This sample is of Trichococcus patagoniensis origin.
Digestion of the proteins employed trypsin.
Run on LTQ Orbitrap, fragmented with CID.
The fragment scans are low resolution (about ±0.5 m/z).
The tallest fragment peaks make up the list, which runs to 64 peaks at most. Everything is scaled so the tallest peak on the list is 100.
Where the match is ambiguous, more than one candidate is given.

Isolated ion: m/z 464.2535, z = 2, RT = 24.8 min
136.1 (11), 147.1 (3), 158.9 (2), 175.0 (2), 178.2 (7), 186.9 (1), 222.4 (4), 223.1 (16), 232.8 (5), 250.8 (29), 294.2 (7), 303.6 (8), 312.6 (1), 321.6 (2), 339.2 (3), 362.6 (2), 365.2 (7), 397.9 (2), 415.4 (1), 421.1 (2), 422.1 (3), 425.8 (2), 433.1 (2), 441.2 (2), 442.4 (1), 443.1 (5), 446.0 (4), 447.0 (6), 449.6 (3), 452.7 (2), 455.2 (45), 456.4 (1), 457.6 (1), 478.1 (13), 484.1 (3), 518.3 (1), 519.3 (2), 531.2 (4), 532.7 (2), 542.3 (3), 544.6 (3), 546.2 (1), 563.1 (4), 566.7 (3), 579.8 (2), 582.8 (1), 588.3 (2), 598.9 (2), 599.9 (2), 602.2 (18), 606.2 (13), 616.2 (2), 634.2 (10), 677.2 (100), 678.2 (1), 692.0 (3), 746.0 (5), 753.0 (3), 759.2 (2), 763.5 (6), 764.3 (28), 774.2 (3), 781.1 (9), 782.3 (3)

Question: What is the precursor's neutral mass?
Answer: (m/z − 1.00728) × 2 = 926.492 Da.

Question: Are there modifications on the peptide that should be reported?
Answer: Modifications to report: none.

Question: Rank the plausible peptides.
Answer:
  YSAQLAFK | 99%

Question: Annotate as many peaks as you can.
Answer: 147.1 is y_1 | 223.1 is a_2 | 232.8 is b_2-18 | 250.8 is b_2 | 303.6 is y_5^2 | 365.2 is y_3 | 422.1 is a_4 | 433.1 is b_4-17 | 455.2 is precursor-18^2 | 478.1 is y_4 | 563.1 is b_5 | 606.2 is y_5 | 616.2 is b_6-18 | 634.2 is b_6 | 677.2 is y_6 | 678.2 is y_6 M+1 | 764.3 is y_7 | 781.1 is b_7